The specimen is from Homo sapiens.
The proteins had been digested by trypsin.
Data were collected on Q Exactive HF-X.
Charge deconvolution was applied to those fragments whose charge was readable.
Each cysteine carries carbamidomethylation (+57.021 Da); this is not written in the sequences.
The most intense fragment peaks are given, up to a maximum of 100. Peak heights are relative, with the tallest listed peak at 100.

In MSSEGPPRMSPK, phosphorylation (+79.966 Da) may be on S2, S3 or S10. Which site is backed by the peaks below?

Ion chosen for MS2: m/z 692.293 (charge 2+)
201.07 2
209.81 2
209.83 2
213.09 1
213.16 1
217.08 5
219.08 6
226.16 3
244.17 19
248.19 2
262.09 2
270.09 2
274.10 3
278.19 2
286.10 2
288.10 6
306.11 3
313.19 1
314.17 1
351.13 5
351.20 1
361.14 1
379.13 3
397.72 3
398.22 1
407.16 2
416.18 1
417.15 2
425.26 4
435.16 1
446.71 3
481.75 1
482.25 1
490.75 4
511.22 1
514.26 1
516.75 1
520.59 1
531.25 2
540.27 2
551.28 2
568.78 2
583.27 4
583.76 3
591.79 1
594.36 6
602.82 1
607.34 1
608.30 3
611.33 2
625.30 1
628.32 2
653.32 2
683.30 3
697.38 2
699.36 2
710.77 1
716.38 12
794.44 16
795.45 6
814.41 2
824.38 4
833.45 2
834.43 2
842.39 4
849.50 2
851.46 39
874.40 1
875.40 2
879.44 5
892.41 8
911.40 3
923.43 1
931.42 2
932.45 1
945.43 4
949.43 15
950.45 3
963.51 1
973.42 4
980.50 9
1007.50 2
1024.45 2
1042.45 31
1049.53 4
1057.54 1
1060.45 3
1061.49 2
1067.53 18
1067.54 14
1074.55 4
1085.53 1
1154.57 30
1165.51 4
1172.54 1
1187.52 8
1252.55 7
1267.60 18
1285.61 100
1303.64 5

The observation of y7+ at 892.41, y8+ at 949.43 and b9+ at 973.42 is consistent with S10 and inconsistent with S3. Placement on S10 fits b2+ at 219.08, y7+ at 892.41 and y8+ at 949.43; placement on S2 does not. The modified site is S10, giving MSSEGPPRMS(ph)PK.

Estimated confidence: very high, 99%
Fragment annotation: 201.07 -> b2-H2O+, 217.08 -> internal SE, 219.08 -> b2+, 226.16 -> y2-H2O+, 244.17 -> y2+, 274.10 -> internal SEG, 288.10 -> b3-H2O+, 306.11 -> b3+, 313.19 -> y3-H3PO4+, 397.72 -> y7-H3PO4++, 407.16 -> a4+, 417.15 -> b4-H2O+, 435.16 -> b4+, 446.71 -> y7++, 490.75 -> y9-H3PO4++, 583.27 -> y10++, 683.30 -> parent-H2O++, 697.38 -> y6-H3PO4+, 794.44 -> y7-H3PO4+, 824.38 -> b8-H2O+, 842.39 -> b8+, 851.46 -> y8-H3PO4+, 874.40 -> y7-H2O+, 875.40 -> y7-NH3+, 892.41 -> y7+, 931.42 -> y8-H2O+, 945.43 -> a9+, 949.43 -> y8+, 973.42 -> b9+, 980.50 -> y9-H3PO4+, 1042.45 -> b10-H3PO4+, 1060.45 -> y9-H2O+, 1067.53 -> y10-H3PO4+, 1154.57 -> y11-H3PO4+, 1165.51 -> y10+, 1252.55 -> y11+